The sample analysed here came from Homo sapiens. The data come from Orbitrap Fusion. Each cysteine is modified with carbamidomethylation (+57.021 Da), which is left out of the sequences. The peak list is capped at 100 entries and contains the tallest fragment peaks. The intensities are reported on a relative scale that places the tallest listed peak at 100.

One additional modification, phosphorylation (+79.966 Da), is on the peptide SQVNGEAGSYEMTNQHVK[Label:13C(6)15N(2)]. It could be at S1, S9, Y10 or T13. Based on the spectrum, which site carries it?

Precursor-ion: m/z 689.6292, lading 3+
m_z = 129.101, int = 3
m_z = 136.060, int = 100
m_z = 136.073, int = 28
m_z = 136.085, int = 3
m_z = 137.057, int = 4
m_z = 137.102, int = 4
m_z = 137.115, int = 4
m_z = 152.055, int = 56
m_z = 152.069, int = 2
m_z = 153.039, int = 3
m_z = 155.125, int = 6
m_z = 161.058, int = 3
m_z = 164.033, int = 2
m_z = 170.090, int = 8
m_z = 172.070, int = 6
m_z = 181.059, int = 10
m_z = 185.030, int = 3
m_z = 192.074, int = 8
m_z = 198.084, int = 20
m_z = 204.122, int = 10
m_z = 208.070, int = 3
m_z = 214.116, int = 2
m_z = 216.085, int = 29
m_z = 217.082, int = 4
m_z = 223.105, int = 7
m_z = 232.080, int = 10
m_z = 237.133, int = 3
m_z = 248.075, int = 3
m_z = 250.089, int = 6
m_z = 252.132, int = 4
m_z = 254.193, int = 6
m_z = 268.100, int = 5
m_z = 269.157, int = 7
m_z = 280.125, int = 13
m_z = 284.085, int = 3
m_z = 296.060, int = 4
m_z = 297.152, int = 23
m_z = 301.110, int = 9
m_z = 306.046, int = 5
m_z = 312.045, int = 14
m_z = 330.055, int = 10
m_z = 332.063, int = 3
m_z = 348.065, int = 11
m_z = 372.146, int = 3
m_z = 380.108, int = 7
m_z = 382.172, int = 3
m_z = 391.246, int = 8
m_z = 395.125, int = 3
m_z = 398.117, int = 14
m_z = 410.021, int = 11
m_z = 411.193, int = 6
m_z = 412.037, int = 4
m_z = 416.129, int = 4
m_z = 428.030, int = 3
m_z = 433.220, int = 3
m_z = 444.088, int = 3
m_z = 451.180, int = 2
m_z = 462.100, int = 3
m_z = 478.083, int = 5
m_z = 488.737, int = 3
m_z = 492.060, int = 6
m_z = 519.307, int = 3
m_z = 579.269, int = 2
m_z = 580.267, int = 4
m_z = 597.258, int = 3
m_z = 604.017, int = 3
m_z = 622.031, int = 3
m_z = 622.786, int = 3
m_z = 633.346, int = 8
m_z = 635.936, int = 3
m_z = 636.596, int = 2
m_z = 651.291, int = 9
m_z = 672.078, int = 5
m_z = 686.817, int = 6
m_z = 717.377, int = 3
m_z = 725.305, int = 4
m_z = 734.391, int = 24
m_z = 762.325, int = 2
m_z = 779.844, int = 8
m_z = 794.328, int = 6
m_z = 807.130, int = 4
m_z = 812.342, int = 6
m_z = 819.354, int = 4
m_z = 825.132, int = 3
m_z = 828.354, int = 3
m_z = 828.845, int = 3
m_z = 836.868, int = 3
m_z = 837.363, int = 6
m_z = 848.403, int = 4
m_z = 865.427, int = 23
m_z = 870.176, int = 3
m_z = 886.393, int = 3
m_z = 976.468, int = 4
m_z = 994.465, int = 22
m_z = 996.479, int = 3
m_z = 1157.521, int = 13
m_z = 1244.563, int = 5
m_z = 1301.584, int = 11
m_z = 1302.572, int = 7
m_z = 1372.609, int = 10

Site = S1; peptide = S[Phospho]QVNGEAGSYEMTNQHVK[Label:13C(6)15N(2)]. For y11²⁺ at 651.291, y11 at 1301.584 and y12 at 1372.609, S1 gives a match and placement on S9 gives none. The evidence from y9 at 1157.521, y11 at 1301.584 and y12 at 1372.609 fits S1 and not Y10. The ion evidence from y6 at 734.391, y7 at 865.427 and y8 at 994.465 matches a modified S1 and not a modification on T13.

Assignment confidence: 99%
What each peak is: 136.07: Imm-Y; 137.12: y1-H2O; 155.13: y1; 198.08: b2-H3PO4; 254.19: y2; 296.06: b2; 297.15: b3-H3PO4; 301.11: internal-NGE; 372.15: internal-NGEA; 391.25: y3; 395.13: b3; 411.19: b4-H3PO4; 433.22: y7²⁺; 488.74: y8-H2O²⁺; 519.31: y4; 579.27: y9²⁺; 597.26: b6-H3PO4; 622.79: y10²⁺; 633.35: y5; 651.29: y11²⁺; 686.82: y12²⁺; 717.38: y6-NH3; 725.31: b8-H3PO4; 734.39: y6; 779.84: y14²⁺; 812.34: b9-H3PO4; 828.35: y15-NH3²⁺; 828.85: y15-NH3²⁺ M+1; 836.87: y15²⁺; 837.36: y15²⁺ M+1; 848.40: y7-NH3; 865.43: y7; 886.39: y16²⁺; 976.47: y8-H2O; 994.47: y8; 1157.52: y9; 1244.56: y10; 1301.58: y11; 1302.57: y11 M+1; 1372.61: y12